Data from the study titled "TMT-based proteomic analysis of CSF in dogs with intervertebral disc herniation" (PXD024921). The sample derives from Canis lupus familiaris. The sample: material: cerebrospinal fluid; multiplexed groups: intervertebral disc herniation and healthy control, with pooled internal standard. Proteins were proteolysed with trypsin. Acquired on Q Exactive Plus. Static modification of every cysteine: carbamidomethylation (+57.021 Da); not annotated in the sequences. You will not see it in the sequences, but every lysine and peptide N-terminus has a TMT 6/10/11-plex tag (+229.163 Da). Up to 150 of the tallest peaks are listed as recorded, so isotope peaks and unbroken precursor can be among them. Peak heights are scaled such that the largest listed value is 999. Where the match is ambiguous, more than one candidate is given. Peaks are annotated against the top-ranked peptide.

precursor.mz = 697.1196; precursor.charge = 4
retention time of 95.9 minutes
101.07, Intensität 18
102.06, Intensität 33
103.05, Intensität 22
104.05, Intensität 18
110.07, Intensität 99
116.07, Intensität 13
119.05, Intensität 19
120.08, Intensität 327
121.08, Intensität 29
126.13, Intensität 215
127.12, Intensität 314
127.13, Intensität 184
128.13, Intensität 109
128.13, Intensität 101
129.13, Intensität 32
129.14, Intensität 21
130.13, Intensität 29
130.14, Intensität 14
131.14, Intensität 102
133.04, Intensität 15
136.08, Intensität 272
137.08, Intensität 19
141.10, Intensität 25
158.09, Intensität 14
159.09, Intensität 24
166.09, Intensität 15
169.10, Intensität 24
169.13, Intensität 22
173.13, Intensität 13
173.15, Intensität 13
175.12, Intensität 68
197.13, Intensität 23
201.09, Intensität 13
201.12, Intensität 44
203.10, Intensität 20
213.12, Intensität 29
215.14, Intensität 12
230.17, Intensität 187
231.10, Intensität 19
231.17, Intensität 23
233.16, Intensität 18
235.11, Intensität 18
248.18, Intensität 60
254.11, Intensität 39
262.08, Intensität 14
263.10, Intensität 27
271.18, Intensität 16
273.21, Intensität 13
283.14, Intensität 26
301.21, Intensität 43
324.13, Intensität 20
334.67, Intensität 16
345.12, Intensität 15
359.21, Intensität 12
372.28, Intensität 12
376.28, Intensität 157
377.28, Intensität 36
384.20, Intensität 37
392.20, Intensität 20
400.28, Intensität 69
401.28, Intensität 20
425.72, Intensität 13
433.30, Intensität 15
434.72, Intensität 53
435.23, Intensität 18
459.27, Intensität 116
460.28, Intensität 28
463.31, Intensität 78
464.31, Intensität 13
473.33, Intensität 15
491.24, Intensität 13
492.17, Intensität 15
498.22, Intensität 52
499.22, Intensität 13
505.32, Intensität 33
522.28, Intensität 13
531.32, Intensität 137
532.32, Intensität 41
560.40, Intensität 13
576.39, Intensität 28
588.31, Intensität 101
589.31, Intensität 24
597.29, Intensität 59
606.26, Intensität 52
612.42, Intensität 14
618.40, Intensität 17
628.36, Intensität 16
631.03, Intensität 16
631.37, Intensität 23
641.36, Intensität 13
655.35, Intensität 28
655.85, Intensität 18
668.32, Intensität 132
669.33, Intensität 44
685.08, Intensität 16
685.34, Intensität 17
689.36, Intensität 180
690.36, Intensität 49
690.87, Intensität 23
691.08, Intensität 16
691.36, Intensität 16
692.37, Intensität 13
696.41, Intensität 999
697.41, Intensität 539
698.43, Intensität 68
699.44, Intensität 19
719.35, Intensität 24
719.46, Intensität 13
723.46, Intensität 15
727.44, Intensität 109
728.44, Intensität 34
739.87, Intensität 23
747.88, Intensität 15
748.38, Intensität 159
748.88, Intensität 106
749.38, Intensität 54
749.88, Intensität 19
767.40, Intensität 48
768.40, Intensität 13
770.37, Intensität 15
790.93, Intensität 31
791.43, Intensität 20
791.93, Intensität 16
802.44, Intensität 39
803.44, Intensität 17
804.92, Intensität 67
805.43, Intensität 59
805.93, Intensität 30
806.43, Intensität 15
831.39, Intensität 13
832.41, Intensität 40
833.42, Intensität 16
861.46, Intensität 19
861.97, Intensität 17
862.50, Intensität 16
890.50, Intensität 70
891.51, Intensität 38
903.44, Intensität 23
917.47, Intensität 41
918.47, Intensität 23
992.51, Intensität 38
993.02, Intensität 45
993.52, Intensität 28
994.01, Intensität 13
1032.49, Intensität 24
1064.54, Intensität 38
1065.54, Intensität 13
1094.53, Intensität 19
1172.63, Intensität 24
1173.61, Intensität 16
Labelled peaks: 175.12 y1 +R, 459.27 y4 +GNL, 588.31 y5 +E, 689.36 y6 +T, 802.44 y7 +I, 917.47 y8 +D, 1064.54 y9 +F, 301.21 b1 +A, 400.28 b2 +V, 531.32 b3 +M, 628.36 b4 +P, 727.44 b5 +V, 890.50 b6 +Y, 1172.63 b9 +PAN, 655.35 b10 2+ +H, 748.38 b12 2+ +AD, 804.92 b13 2+ +I, 861.46 b14 2+ +I, 992.51 b16 2+ +FD, 158.09 y1-NH3, 271.18 y2-NH3, 739.87 b12-NH3 2+, 273.21 a1, 372.28 a2, 699.44 a5, 862.50 a6, 141.10 int(PA-CO), 169.10 int(PA), 169.13 int(PV-CO), 197.13 int(PV), 203.10 int(TE-CO), 215.14 int(IT), 231.10 int(TE), 235.11 int(FD-CO), 263.10 int(FD), 283.14 int(PAN), 324.13 int(HAD), 491.24 int(PANHA), 606.26 int(PANHAD), 102.06 imm(E), 104.05 imm(M), 110.07 imm(H), 120.08 imm(F), 136.08 imm(Y), 230.17 whole tag, 126.13 reporter ion, 127.12 reporter ion, 127.13 reporter ion, 128.13 reporter ion, 128.13 reporter ion, 129.13 reporter ion, 129.14 reporter ion, 130.13 reporter ion, 130.14 reporter ion, 131.14 reporter ion, 121.08 imm(F) isotope, 137.08 imm(Y) isotope, 231.17 whole tag isotope, 401.28 b2 isotope, 532.32 b3 isotope, 589.31 y5 isotope, 655.85 b10 2+ isotope, 690.36 y6 isotope, 691.36 y6 2nd isotope, 728.44 b5 isotope, 748.88 b12 2+ isotope, 749.38 b12 2+ 2nd isotope, 749.88 b12 2+ 3rd isotope, 803.44 y7 isotope, 805.43 b13 2+ isotope, 805.93 b13 2+ 2nd isotope, 806.43 b13 2+ 3rd isotope, 891.51 b6 isotope, 918.47 y8 isotope, 1065.54 y9 isotope
Suggested sequence: AVMPVYPANHADIIFDITEGNLR (confidence 99%)
PTMs: only the fixed ones; Calculated mass: 2784.4472 Da; Intensity explained: 56%; Precursor neutral mass: 2784.449 Da